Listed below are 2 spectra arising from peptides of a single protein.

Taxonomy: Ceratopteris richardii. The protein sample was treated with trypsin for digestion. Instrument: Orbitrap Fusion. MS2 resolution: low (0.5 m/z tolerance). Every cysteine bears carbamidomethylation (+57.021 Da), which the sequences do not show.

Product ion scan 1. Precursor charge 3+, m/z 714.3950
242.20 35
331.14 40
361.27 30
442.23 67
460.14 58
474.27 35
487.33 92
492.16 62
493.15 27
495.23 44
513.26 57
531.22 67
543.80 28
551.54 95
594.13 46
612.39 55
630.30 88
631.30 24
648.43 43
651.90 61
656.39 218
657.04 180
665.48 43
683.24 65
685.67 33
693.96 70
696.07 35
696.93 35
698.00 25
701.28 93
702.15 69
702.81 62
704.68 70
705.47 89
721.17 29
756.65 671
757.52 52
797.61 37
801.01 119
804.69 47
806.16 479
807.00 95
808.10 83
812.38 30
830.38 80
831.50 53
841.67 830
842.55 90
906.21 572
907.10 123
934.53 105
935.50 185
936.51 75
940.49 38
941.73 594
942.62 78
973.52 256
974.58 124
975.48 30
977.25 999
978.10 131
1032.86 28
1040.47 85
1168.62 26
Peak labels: {"361.27": "y3", "648.43": "y6", "973.52": "y9", "487.33": "y9++", "551.54": "y10++", "656.39": "y12++", "756.65": "y14++", "806.16": "y15++", "841.67": "y16++", "906.21": "y17++", "941.73": "y18++", "977.25": "y19++", "331.14": "b4", "460.14": "b5", "531.22": "b6", "630.30": "b7", "701.28": "b8", "830.38": "b9", "1040.47": "b11", "1168.62": "b12", "442.23": "b5-H2O", "513.26": "b6-H2O", "812.38": "b9-H2O", "831.50": "b9 M+1", "974.58": "y9 M+1"}
Peptide call: STAAEAVAEPIKPDISISLTK
Assignment confidence: confident, 99%

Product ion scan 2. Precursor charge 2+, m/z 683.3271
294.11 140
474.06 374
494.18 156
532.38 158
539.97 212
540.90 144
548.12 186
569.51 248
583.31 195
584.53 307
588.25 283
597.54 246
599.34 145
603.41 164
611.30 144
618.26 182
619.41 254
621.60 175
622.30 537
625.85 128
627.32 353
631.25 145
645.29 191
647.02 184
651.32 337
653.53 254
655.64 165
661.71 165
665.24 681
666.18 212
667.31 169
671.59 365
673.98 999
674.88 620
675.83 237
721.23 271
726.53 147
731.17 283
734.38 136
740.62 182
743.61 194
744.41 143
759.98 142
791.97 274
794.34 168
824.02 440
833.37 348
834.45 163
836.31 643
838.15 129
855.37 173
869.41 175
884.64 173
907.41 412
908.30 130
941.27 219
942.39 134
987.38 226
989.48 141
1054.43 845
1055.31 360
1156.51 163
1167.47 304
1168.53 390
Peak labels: {"494.18": "y4", "622.30": "y5", "721.23": "y6", "836.31": "y7", "907.41": "y8", "1054.43": "y9", "1167.47": "y10", "584.53": "y10++", "645.29": "b6", "987.38": "b9", "294.11": "b3-H2O", "627.32": "b6-H2O", "855.37": "b8-NH3", "673.98": "parent-H2O++", "908.30": "y8 M+1", "1055.31": "y9 M+1"}
Peptide call: PTIFADVQDGM(+15.99)R
Assignment confidence: confident, 99%

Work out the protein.
Aldehyde dehydrogenase domain-containing protein (KP509_01G030900, A0A8T2VBX4).

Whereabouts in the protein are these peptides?
STAAEAVAEPIKPDISISLTK (44-64), PTIFADVQDGMR (452-463).

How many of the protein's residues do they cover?
They cover 6% of the protein, 33 of its 570 residues.